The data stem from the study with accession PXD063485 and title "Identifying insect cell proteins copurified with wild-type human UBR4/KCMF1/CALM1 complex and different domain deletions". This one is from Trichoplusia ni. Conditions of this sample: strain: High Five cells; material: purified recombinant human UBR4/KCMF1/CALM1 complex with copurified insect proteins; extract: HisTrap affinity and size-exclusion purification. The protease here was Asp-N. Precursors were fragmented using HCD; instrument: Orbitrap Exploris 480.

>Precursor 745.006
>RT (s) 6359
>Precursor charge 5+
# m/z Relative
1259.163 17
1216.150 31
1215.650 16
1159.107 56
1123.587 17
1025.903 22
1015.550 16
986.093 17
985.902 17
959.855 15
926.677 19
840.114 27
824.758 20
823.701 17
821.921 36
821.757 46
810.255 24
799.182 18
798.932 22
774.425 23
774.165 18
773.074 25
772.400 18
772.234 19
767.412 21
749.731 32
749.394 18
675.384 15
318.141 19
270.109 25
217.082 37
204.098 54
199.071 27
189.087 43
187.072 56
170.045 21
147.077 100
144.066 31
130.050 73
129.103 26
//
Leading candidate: DTASLELLKEYKTERPVNSAALSPILDHVVLGGGQ
Match confidence: low, 60%
Marked peaks: 147.08 -> y1+ | 130.05 -> y1-NH3+ | 1159.11 -> b21++ | 187.07 -> y2-NH3+ | 204.10 -> y2+ | 189.09 -> a2+ | 217.08 -> b2+ | 749.73 -> b20+++ isotope | 1216.15 -> b22++ isotope | 199.07 -> b2-H2O+ | 270.11 -> b3-H2O+ | 773.07 -> b21+++ | 318.14 -> y4+ | 749.39 -> b20+++ | 1259.16 -> b23++ | 1123.59 -> b20++ | 1215.65 -> b22++ | 675.38 -> int PILDHV